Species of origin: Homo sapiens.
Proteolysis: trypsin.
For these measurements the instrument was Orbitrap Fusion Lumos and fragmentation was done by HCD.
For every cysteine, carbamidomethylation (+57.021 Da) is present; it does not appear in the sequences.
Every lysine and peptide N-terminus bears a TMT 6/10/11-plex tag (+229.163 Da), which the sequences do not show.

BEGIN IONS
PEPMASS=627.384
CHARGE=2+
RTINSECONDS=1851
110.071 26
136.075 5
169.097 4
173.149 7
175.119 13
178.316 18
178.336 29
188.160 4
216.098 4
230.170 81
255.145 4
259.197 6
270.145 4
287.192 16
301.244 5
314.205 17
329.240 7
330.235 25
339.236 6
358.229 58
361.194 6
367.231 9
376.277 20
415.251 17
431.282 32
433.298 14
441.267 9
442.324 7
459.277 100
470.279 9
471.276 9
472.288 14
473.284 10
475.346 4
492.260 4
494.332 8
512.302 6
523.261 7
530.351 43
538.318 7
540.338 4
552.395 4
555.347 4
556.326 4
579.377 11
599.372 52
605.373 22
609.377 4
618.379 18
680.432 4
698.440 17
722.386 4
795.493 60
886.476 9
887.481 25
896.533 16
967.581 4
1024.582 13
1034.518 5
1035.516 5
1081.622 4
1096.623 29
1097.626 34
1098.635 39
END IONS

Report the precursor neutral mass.
1252.753 Da; that is (m/z − 1.00728) times 2.

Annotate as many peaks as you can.
376.28 → y1 +K
433.30 → y2 +G
530.35 → y3 +P
314.21 → y4++ +P
698.44 → y5 +A
795.49 → y6 +P
896.53 → y7 +T
967.58 → y8 +A
287.19 → b1 +G
358.23 → b2 +A
459.28 → b3 +T
556.33 → b4 +P
441.27 → b3-H2O
538.32 → b4-H2O
259.20 → a1
330.24 → a2
431.28 → a3
618.38 → prec-H2O++
169.10 → int. PA
270.15 → int. ATP
230.17 → whole tag

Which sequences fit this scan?
GATPAPPGK (0.99)

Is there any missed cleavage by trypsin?
Missed cleavages: none.